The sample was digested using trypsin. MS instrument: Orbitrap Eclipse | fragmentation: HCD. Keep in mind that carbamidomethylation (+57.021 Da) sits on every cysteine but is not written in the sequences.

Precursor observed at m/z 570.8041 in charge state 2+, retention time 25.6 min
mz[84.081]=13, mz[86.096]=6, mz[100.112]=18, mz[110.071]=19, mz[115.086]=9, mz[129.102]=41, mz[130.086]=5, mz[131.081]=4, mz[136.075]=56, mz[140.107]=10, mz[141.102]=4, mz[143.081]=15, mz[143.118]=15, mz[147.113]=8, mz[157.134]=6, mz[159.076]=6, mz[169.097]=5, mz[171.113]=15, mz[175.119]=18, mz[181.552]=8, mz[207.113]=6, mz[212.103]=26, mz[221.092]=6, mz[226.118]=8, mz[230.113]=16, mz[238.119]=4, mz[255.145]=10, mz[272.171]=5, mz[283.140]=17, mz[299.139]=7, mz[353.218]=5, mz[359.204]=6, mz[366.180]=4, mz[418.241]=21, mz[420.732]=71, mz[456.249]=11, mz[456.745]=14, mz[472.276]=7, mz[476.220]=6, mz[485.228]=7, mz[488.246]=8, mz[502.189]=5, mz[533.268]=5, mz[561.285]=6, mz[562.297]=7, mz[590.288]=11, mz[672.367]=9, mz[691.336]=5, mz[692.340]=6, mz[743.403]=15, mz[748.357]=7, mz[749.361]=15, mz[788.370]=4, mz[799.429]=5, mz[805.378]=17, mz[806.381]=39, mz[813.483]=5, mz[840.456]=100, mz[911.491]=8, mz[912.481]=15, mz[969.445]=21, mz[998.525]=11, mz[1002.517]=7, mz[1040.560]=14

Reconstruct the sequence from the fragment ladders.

For precursor m/z 570.8041 and charge 2+: neutral mass 1139.594 Da.

y ladder (C-terminus first), start = water + proton (19.018):
y1 175.119: +156.101 = R
y2 272.171: +97.052 = P
y3 359.204: +87.033 = S
y4 488.246: +129.042 = E
y? 672.367: +184.121 = a gap that fits A + L/I (order open)
y? 743.403: +71.036 = A
y? 840.456: +97.053 = P
y? 911.491: +71.035 = A
y? 998.525: +87.034 = S
Last y ion to MH+: 142.08 = maybe A + A

Beginning at a proton (1.007), read the b ions from the N-terminus:
b2 143.081: +142.074 = maybe A + A
b3 230.113: +87.032 = S

Combined: [142.074]SAPA[184.121]ESPR. These steps give only the mass of each gap.

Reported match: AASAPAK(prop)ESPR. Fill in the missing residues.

142.074 Da is AA, whose residues add up to 142.074.
184.121 Da is K(prop), whose residues add up to 184.121.
The peptide's calculated mass is 1139.593 Da.

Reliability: 0.90
Marked peaks: 115.086 = a2, 131.081 = int. AS-CO, 141.102 = int. AP-CO, 143.081 = b2, 159.076 = int. AS, 169.097 = int. AP, 175.119 = y1, 212.103 = b3-H2O, 230.113 = b3, 255.145 = y2-NH3, 272.171 = y2, 283.140 = b4-H2O, 353.218 = int. PAK(prop), 359.204 = y3, 420.732 = y7 2+, 456.249 = y8 2+, 488.246 = y4, 672.367 = y5, 743.403 = y6, 840.456 = y7, 911.491 = y8, 998.525 = y9